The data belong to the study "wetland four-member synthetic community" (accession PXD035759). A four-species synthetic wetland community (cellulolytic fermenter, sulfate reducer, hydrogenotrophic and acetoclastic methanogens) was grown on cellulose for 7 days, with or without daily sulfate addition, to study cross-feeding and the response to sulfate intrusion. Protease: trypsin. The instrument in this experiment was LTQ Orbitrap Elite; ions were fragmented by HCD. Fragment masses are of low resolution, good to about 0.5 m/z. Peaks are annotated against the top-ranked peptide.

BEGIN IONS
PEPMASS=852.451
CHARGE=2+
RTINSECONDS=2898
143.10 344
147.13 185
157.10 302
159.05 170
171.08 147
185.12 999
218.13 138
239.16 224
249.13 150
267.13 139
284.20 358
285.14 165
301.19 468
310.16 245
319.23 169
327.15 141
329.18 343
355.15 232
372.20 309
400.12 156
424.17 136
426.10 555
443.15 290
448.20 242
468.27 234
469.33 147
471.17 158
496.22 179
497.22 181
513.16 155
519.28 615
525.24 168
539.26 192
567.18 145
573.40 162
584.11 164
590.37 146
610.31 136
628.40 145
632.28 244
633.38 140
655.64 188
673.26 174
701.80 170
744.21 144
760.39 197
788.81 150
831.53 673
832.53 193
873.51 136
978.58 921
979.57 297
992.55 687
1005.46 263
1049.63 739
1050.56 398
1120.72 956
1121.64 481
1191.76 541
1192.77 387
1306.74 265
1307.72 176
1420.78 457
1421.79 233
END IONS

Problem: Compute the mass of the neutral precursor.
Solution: 1702.887 Da. Working: subtract the proton mass 1.00728 from the m/z, then multiply by 2.

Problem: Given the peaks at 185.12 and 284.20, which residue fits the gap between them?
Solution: The gap amounts to 99.08; the matching residue is valine (V) at residue mass 99.07.

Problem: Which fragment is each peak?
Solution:
mz,ion
147.13,y1
157.10,a2
185.12,b2
218.13,y2
284.20,b3
319.23,y3
448.20,y4
496.22,b5-NH3
513.16,b5
519.28,y5
567.18,b6-NH3
632.28,y6
655.64,b7
760.39,y7
831.53,y8
832.53,y8 isotope
873.51,b9
978.58,y9
979.57,y9 isotope
1049.63,y10
1050.56,y10 isotope
1120.72,y11
1121.64,y11 isotope
1191.76,y12
1192.77,y12 isotope
1306.74,y13
1307.72,y13 isotope
1420.78,y14
1421.79,y14 isotope

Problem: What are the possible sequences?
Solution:
#1 LAVNDAAAFAQLAETAK, probability 99%

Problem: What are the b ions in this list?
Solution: b2, b3, b5, b7 and b9.

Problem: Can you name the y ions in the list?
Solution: y1, y2, y3, y4, y5, y6, y7, y8, y9, y10, y11, y12, y13 and y14.

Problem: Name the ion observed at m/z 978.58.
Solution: m/z 978.58 represents y9, namely the last 9 residues (FAQLAETAK), charge 1+.